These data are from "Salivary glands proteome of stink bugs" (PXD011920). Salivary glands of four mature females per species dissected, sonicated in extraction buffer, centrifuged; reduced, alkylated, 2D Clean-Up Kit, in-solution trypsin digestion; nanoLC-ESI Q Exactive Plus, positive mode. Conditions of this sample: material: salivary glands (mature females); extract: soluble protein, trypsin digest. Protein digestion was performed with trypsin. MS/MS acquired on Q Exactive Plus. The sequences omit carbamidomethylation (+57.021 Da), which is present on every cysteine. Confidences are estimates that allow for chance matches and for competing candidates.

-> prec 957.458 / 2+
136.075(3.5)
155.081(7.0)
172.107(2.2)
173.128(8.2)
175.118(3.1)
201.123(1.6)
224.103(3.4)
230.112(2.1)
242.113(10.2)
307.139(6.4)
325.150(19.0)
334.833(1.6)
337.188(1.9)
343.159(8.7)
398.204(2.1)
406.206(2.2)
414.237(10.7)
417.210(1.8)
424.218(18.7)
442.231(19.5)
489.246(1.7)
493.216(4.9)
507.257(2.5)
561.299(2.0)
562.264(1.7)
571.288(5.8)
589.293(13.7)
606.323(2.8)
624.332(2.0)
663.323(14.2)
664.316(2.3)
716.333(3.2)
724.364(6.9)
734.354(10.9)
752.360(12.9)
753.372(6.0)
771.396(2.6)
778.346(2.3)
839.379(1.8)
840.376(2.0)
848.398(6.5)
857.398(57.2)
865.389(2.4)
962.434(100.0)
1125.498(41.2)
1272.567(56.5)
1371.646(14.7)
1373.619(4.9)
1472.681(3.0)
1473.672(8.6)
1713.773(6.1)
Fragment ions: y1 +R = 175.118, y4 +SCA = 493.216, y6 +AV = 663.323, y7 +D = 778.346, y8 +S = 865.389, y9 +P = 962.434, y10 +Y = 1125.498, y11 +F = 1272.567, y12 +V = 1371.646, y13 +T = 1472.681, y16 +PGS = 1713.773, y16++ = 857.398, b2 +SI = 201.123, b5 +PGS = 442.231, y16-H2O++ = 848.398, b4-H2O = 337.188, b5-H2O = 424.218, b7-H2O = 624.332, b8-H2O = 771.396, a2 = 173.128, a5 = 414.237, int. PG = 155.081, int. PGS-H2O = 224.103, int. PGS = 242.113, int. PGST = 343.159, int. VFYP = 507.257, int. PGSTVF = 589.293, imm Y = 136.075
Proposed peptide: SIPGSTVFYPSDAVSCAR 0.99
Mods: only the fixed ones; Theoretical neutral mass: 1912.8989 Da; Matched intensity: 79%; Bond coverage: 11 of 17; Neutral mass: 1912.901 Da; Order taken from the database: S1-I2, P3-S5, A13-V14, S15-A17